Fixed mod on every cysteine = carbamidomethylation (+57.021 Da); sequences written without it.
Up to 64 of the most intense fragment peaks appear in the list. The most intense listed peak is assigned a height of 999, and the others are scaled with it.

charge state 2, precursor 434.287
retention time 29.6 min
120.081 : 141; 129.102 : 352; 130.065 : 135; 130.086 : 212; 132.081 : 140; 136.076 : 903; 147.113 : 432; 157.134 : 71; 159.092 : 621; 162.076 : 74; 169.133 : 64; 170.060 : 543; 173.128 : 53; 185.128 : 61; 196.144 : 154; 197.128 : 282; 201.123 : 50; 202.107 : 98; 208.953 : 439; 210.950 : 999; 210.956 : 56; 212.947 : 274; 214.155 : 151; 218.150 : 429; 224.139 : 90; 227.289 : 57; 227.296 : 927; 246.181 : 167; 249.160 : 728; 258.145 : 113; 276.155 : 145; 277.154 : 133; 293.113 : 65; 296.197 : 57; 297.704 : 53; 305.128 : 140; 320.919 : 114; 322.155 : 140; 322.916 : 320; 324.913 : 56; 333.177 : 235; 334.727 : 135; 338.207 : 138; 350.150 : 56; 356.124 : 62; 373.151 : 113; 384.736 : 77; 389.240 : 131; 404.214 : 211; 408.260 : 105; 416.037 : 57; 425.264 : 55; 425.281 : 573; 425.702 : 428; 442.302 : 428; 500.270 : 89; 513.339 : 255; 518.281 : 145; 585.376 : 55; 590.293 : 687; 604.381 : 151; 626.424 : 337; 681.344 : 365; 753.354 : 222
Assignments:
y1 147.113
y2 246.181
y4 442.302
y5 513.339
y6 626.424
y1-H2O 129.102
y1-NH3 130.086
b2-H2O 224.139
b3-NH3 338.207
b4-H2O 408.260
b6-H2O 604.381
a2 214.155
p-H2O++ 425.281
int. PVV 296.197
Call: QILAPVVK (probable, 85%); QLLAPVVK (outside chance, 15%)
Mass alone cannot separate the I and L versions.
PTMs: none
Theoretical neutral mass: 866.5589 Da
Backbone bonds with an ion: 5 of 7
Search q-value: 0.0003
Residues the ladder does not order: Q1-I2, P5-V6

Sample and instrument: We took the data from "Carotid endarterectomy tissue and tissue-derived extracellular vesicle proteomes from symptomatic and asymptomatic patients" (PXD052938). Sample origin: Homo sapiens. Enzyme: trypsin. The instrument in this experiment was Orbitrap Exploris 480; ions were fragmented by HCD.